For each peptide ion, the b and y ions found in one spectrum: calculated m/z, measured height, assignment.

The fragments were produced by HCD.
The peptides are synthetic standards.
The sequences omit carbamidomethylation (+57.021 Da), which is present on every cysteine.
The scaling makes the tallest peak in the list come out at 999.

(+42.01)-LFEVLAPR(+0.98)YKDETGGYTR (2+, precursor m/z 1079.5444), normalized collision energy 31
mass=303.170; rel=250; id=b2+ / mass=432.213; rel=959; id=b3+ / mass=531.281; rel=999; id=b4+ / mass=553.273; rel=20; id=y5+ / mass=644.365; rel=320; id=b5+ / mass=654.321; rel=80; id=y6+ / mass=715.403; rel=60; id=b6+ / mass=722.347; rel=270; id=y12++
mass=757.865; rel=170; id=y13++ / mass=783.363; rel=140; id=y7+ / mass=814.407; rel=80; id=y14++ / mass=863.942; rel=20; id=y15++ / mass=898.390; rel=90; id=y8+ / mass=1026.485; rel=120; id=y9+ / mass=1189.548; rel=210; id=y10+ / mass=1443.686; rel=370; id=y12+
mass=1514.723; rel=110; id=y13+ / mass=1627.807; rel=70; id=y14+

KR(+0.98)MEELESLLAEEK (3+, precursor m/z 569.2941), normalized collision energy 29
mass=147.113; rel=30; id=y1+ / mass=276.155; rel=200; id=y2+ / mass=295.163; rel=30; id=y5++ / mass=338.160; rel=30; id=b5++ / mass=405.198; rel=130; id=y3+ / mass=459.223; rel=40; id=b7++ / mass=476.235; rel=759; id=y4+ / mass=502.740; rel=40; id=b8++
mass=546.270; rel=70; id=b4+ / mass=589.319; rel=999; id=y5+ / mass=675.313; rel=619; id=b5+ / mass=702.403; rel=240; id=y6+ / mass=788.397; rel=380; id=b6+ / mass=789.435; rel=859; id=y7+ / mass=917.440; rel=120; id=b7+ / mass=918.478; rel=340; id=y8+
mass=1004.472; rel=140; id=b8+ / mass=1117.556; rel=100; id=b9+

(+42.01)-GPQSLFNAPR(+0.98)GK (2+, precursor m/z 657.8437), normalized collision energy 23
mass=147.113; rel=240; id=y1+ / mass=204.134; rel=440; id=y2+ / mass=325.151; rel=390; id=b3+ / mass=412.183; rel=380; id=b4+ / mass=458.272; rel=649; id=y4+ / mass=529.309; rel=430; id=y5+ / mass=608.328; rel=799; id=y11++ / mass=643.352; rel=669; id=y6+
mass=790.421; rel=999; id=y7+ / mass=857.415; rel=779; id=b8+ / mass=903.505; rel=430; id=y8+ / mass=990.537; rel=470; id=y9+

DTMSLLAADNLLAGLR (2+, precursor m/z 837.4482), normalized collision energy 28
mass=175.119; rel=70; id=y1+ / mass=217.082; rel=90; id=b2+ / mass=288.203; rel=10; id=y2+ / mass=345.224; rel=160; id=y3+ / mass=348.122; rel=50; id=b3+ / mass=416.262; rel=170; id=y4+ / mass=435.154; rel=110; id=b4+ / mass=529.346; rel=100; id=y5+
mass=548.238; rel=110; id=b5+ / mass=642.430; rel=40; id=y6+ / mass=661.323; rel=100; id=b6+ / mass=732.360; rel=50; id=b7+ / mass=756.473; rel=150; id=y7+ / mass=871.500; rel=310; id=y8+ / mass=942.537; rel=649; id=y9+ / mass=1013.574; rel=999; id=y10+
mass=1126.658; rel=689; id=y11+ / mass=1145.551; rel=50; id=b11+ / mass=1239.742; rel=100; id=y12+ / mass=1326.774; rel=90; id=y13+

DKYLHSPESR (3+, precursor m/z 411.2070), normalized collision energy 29
mass=175.119; rel=100; id=y1+ / mass=244.129; rel=90; id=b2+ / mass=244.627; rel=450; id=y4++ / mass=262.151; rel=400; id=y2+ / mass=288.143; rel=110; id=y5++ / mass=329.171; rel=340; id=b5++ / mass=356.672; rel=430; id=y6++ / mass=372.687; rel=110; id=b6++
mass=391.194; rel=190; id=y3+ / mass=407.193; rel=70; id=b3+ / mass=413.214; rel=110; id=y7++ / mass=485.735; rel=330; id=b8++ / mass=488.246; rel=999; id=y4+ / mass=494.746; rel=340; id=y8++ / mass=520.277; rel=50; id=b4+ / mass=558.793; rel=20; id=y9++
mass=575.278; rel=669; id=y5+ / mass=657.336; rel=100; id=b5+ / mass=712.337; rel=170; id=y6+ / mass=825.421; rel=30; id=y7+

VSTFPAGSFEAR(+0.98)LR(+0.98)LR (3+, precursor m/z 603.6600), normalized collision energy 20
mass=175.119; rel=110; id=y1+ / mass=187.108; rel=140; id=b2+ / mass=279.690; rel=40; id=y4++ / mass=288.155; rel=40; id=b3+ / mass=288.203; rel=160; id=y2+ / mass=358.232; rel=40; id=y5++ / mass=393.751; rel=80; id=y6++ / mass=435.224; rel=190; id=b4+
mass=445.288; rel=180; id=y3+ / mass=558.372; rel=320; id=y4+ / mass=575.322; rel=30; id=y9++ / mass=603.833; rel=849; id=y10++ / mass=682.846; rel=40; id=b13++ / mass=687.878; rel=999; id=y12++ / mass=715.457; rel=100; id=y5+ / mass=747.367; rel=70; id=b8+
mass=761.412; rel=150; id=y13++ / mass=786.494; rel=100; id=y6+ / mass=811.936; rel=210; id=y14++ / mass=855.452; rel=80; id=y15++ / mass=1023.478; rel=80; id=b10+

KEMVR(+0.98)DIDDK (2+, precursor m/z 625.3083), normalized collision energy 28
mass=147.113; rel=300; id=y1+ / mass=258.145; rel=130; id=b2+ / mass=262.140; rel=999; id=y2+ / mass=377.167; rel=190; id=y3+ / mass=389.185; rel=120; id=b3+ / mass=488.254; rel=170; id=b4+ / mass=490.251; rel=360; id=y4+ / mass=605.278; rel=729; id=y5+
mass=760.366; rel=150; id=b6+ / mass=762.363; rel=90; id=y6+ / mass=861.431; rel=150; id=y7+ / mass=873.450; rel=50; id=b7+ / mass=988.477; rel=350; id=b8+ / mass=992.472; rel=230; id=y8+ / mass=1103.504; rel=130; id=b9+ / mass=1121.514; rel=220; id=y9+

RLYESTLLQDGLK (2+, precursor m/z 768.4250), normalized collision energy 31
mass=147.113; rel=549; id=y1+ / mass=260.197; rel=170; id=y2+ / mass=270.192; rel=30; id=b2+ / mass=317.218; rel=999; id=y3+ / mass=432.245; rel=390; id=y4+ / mass=433.256; rel=70; id=b3+ / mass=488.777; rel=70; id=b8++ / mass=552.806; rel=40; id=b9++
mass=560.304; rel=180; id=y5+ / mass=562.298; rel=150; id=b4+ / mass=610.320; rel=50; id=b10++ / mass=638.830; rel=60; id=b11++ / mass=649.330; rel=50; id=b5+ / mass=673.388; rel=160; id=y6+ / mass=750.378; rel=190; id=b6+ / mass=786.472; rel=60; id=y7+
mass=863.462; rel=519; id=b7+ / mass=887.520; rel=40; id=y8+ / mass=974.552; rel=130; id=y9+ / mass=976.546; rel=509; id=b8+ / mass=1103.594; rel=30; id=y10+ / mass=1104.605; rel=270; id=b9+ / mass=1219.632; rel=709; id=b10+ / mass=1266.658; rel=40; id=y11+
mass=1276.653; rel=430; id=b11+ / mass=1379.742; rel=40; id=y12+ / mass=1389.737; rel=300; id=b12+

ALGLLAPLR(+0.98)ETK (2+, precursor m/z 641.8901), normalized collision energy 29
mass=185.128; rel=240; id=b2+ / mass=242.150; rel=450; id=b3+ / mass=248.160; rel=30; id=y2+ / mass=355.234; rel=480; id=b4+ / mass=377.203; rel=30; id=y3+ / mass=468.318; rel=160; id=b5+ / mass=539.355; rel=120; id=b6+ / mass=744.425; rel=999; id=y6+
mass=815.462; rel=859; id=y7+ / mass=928.546; rel=729; id=y8+ / mass=1098.652; rel=320; id=y10+

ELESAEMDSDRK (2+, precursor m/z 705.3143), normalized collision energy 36
mass=147.113; rel=110; id=y1+ / mass=243.134; rel=609; id=b2+ / mass=303.214; rel=509; id=y2+ / mass=476.214; rel=150; id=y8++ / mass=505.273; rel=509; id=y4+ / mass=620.300; rel=500; id=y5+ / mass=751.340; rel=549; id=y6+ / mass=880.383; rel=829; id=y7+
mass=951.420; rel=490; id=y8+ / mass=1038.452; rel=999; id=y9+ / mass=1167.495; rel=549; id=y10+

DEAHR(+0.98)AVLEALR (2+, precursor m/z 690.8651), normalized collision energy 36
mass=175.119; rel=170; id=y1+ / mass=245.077; rel=160; id=b2+ / mass=288.203; rel=30; id=y2+ / mass=316.114; rel=20; id=b3+ / mass=359.240; rel=160; id=y3+ / mass=453.173; rel=220; id=b4+ / mass=488.283; rel=90; id=y4+ / mass=533.312; rel=100; id=y9++
mass=568.830; rel=30; id=y10++ / mass=601.367; rel=220; id=y5+ / mass=610.258; rel=20; id=b5+ / mass=681.295; rel=40; id=b6+ / mass=700.435; rel=250; id=y6+ / mass=771.472; rel=999; id=y7+ / mass=780.363; rel=20; id=b7+ / mass=893.448; rel=10; id=b8+
mass=928.557; rel=160; id=y8+ / mass=1065.616; rel=20; id=y9+

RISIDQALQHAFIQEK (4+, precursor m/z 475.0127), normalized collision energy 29
mass=147.113; rel=70; id=y1+ / mass=270.192; rel=240; id=b2+ / mass=276.155; rel=70; id=y2+ / mass=357.224; rel=999; id=b3+ / mass=404.214; rel=150; id=y3+ / mass=436.735; rel=500; id=y7++ / mass=470.309; rel=919; id=b4+ / mass=500.764; rel=140; id=y8++
mass=517.298; rel=140; id=y4+ / mass=557.306; rel=500; id=y9++ / mass=585.336; rel=689; id=b5+ / mass=592.825; rel=729; id=y10++ / mass=617.339; rel=40; id=b11++ / mass=656.854; rel=60; id=y11++ / mass=664.366; rel=200; id=y5+ / mass=713.394; rel=240; id=b6+
mass=714.367; rel=230; id=y12++ / mass=735.404; rel=350; id=y6+ / mass=784.431; rel=70; id=b7+ / mass=872.462; rel=340; id=y7+